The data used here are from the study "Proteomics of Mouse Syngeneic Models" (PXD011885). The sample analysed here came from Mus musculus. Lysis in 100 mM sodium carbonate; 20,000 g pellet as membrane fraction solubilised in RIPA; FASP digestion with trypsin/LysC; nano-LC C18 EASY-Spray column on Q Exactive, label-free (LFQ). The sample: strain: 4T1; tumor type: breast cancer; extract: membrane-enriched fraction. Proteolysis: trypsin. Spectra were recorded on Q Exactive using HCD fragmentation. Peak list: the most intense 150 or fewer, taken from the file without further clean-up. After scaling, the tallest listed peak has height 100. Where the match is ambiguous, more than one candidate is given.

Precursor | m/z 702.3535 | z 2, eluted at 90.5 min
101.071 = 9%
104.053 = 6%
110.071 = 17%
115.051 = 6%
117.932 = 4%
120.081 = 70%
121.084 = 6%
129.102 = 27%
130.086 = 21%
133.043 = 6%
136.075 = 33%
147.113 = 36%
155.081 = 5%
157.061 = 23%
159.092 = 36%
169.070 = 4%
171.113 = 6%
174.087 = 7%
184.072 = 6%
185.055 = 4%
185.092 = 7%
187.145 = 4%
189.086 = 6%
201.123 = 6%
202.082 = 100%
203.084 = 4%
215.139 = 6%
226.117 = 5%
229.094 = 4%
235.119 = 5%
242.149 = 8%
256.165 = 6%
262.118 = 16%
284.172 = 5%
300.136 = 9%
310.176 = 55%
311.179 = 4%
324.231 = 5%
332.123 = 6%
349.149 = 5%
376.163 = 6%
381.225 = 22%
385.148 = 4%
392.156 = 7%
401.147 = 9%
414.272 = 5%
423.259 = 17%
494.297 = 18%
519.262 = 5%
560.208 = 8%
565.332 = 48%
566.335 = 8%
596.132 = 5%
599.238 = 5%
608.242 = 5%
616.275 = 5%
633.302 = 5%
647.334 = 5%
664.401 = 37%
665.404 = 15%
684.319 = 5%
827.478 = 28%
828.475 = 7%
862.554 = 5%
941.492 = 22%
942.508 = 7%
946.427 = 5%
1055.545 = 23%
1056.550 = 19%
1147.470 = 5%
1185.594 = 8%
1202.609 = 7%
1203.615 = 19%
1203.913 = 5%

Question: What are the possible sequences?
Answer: SNFNNYVAAIYK, probability 99%

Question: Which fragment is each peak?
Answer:
y(1): 147.11
y(2): 310.18
y(3): 423.26
y(4): 494.30
y(5): 565.33
y(6): 664.40
y(9): 1055.55
y(10): 1202.61
b(2): 202.08
b(3): 349.15
y(1)-H2O: 129.10
y(1)-NH3: 130.09
y(10)-NH3: 1185.59
b(2)-H2O: 184.07
b(2)-NH3: 185.06
b(3)-NH3: 332.12
b(5)-NH3: 560.21
a(2): 174.09
int. VA: 171.11
int. NN: 229.09
int. VAA: 242.15
int. AAI: 256.17
int. NF: 262.12
int. NFN: 376.16
int. NNY: 392.16
F immonium: 120.08
Y immonium: 136.08
F immonium isotope: 121.08
b(2) isotope: 203.08
y(2) isotope: 311.18
y(5) isotope: 566.34
y(6) isotope: 665.40
y(9) isotope: 1056.55

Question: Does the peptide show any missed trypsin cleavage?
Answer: No missed sites.